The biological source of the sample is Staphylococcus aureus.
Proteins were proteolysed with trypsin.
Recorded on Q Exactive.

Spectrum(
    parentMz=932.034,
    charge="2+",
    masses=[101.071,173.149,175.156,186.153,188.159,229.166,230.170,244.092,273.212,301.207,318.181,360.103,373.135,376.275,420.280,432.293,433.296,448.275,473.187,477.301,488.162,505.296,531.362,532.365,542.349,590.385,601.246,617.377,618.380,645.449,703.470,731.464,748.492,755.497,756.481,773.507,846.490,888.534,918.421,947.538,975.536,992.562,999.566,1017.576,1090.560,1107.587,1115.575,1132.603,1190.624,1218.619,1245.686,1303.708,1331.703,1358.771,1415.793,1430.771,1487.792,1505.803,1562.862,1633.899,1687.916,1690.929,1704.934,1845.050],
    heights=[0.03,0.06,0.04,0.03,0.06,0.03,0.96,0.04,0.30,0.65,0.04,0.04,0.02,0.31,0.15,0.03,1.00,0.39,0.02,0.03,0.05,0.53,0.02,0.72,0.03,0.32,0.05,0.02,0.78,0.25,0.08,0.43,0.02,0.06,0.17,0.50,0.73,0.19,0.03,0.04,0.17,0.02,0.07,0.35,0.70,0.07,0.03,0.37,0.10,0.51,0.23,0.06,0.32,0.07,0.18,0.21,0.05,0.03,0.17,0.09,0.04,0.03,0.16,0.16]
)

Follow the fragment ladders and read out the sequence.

The precursor m/z of 932.034 at charge 2+ translates to a neutral mass of 1862.053 Da.

The y series goes from the C-terminus, and its starting value is water plus a proton (19.018):
y1 376.275: +357.257 = K(+229.16)
y2 433.296: +57.021 = G
y3 532.365: +99.069 = V
y4 645.449: +113.084 = L/I
y5 773.507: +128.058 = Q
y6 888.534: +115.027 = D
y7 1017.576: +129.042 = E
y8 1132.603: +115.027 = D
y9 1245.686: +113.083 = L/I
y10 1358.771: +113.085 = L/I
y11 1415.793: +57.022 = G
y12 1562.862: +147.069 = F
Last y -> MH+ (whole peptide): 300.20 = A with the terminal +229.16

b ladder as read from the N-terminus, with a proton (1.007) as the base:
b1 301.207: +300.200 = A with the terminal +229.16
b2 448.275: +147.068 = F
b3 505.296: +57.021 = G
b4 618.380: +113.084 = L/I
b5 731.464: +113.084 = L/I
b6 846.490: +115.026 = D
b7 975.536: +129.046 = E
b8 1090.560: +115.024 = D
b9 1218.619: +128.059 = Q
b10 1331.703: +113.084 = L/I
b11 1430.771: +99.068 = V
b12 1487.792: +57.021 = G
Delta mass, final b ion to full peptide (MH+ minus water): 357.26 = K(+229.16)

Matched peptide: (tmt)-AFGLIDEDQIVGK(tmt). Calculated mass: 1862.056 Da. Telling L from I takes more than these masses.

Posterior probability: 99%
Peak identities: y2 433.296, tag ion 230.170, b4 618.380, b6 846.490, y3 532.365, b8 1090.560, b1 301.207, b3 505.296, b9 1218.619, y5 773.507, b5 731.464, b2 448.275, y8 1132.603, y7 1017.576, b10 1331.703, a4 590.385, y1 376.275, a1 273.212, y4 645.449, y9 1245.686, b11 1430.771, y6 888.534, y11 1415.793, b7 975.536, y12 1562.862, y5-NH3 756.481, a2 420.280, a9 1190.624, a5 703.470, y7-H2O 999.566, y10 1358.771, a10 1303.708, internal-DEDQ 488.162, b12 1487.792, internal-FGL 318.181, a7 947.538, internal-DQ 244.092, internal-DED 360.103, y8-NH3 1115.575, a3 477.301, imm(Q) 101.071, internal-IDED 473.187, internal-EDQ 373.135